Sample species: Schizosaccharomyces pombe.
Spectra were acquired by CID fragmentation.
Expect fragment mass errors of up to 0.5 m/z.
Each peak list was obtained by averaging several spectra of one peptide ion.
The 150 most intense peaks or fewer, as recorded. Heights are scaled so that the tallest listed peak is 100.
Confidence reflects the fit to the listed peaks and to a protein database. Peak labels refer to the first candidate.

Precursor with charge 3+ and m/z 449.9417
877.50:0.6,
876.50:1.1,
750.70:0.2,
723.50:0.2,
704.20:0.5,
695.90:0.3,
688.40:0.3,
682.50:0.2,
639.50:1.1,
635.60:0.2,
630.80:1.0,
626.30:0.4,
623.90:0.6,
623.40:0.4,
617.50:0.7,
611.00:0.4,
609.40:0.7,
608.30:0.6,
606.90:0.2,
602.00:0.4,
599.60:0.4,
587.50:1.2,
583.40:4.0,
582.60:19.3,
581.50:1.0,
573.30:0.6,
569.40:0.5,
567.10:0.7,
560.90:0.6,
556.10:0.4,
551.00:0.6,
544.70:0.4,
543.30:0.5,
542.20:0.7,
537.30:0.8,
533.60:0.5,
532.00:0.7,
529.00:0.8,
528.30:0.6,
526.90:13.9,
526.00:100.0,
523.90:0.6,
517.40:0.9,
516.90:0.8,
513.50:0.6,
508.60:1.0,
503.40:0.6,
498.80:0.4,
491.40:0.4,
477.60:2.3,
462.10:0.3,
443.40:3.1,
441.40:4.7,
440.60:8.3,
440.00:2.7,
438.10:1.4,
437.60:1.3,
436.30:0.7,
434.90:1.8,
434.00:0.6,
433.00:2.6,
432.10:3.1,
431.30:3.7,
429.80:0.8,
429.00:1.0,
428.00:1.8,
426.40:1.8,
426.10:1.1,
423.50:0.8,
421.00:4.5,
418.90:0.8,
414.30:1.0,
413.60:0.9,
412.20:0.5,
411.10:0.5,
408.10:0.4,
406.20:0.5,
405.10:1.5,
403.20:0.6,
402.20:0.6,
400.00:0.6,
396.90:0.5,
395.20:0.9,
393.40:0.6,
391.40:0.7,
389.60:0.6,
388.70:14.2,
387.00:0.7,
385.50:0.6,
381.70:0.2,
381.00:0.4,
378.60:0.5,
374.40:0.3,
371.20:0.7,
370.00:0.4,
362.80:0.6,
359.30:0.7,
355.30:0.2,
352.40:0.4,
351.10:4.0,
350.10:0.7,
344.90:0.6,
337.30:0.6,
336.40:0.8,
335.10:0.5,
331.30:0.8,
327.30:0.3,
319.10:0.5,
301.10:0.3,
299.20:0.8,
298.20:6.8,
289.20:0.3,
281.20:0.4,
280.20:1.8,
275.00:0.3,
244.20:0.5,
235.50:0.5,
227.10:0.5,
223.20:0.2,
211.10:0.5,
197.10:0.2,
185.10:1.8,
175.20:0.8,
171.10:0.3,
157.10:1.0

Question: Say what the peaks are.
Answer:
y8(2+)	477.60
y9(2+)	526.00
y9(3+)	351.10
y10(2+)	582.60
y10(3+)	388.70
y11(3+)	421.00
b3	298.20

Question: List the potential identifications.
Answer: SPIPVIVVRPDR, probability 99%

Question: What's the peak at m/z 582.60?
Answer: Assignment for m/z 582.60: y10(2+), i.e. the last 10 residues (IPVIVVRPDR), charge 2+.

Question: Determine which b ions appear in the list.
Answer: b3.

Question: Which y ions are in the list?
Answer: y8, y9, y10 and y11.

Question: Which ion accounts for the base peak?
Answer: That peak, m/z 526.00, is y9(2+): the last 9 residues (PVIVVRPDR), charge 2+.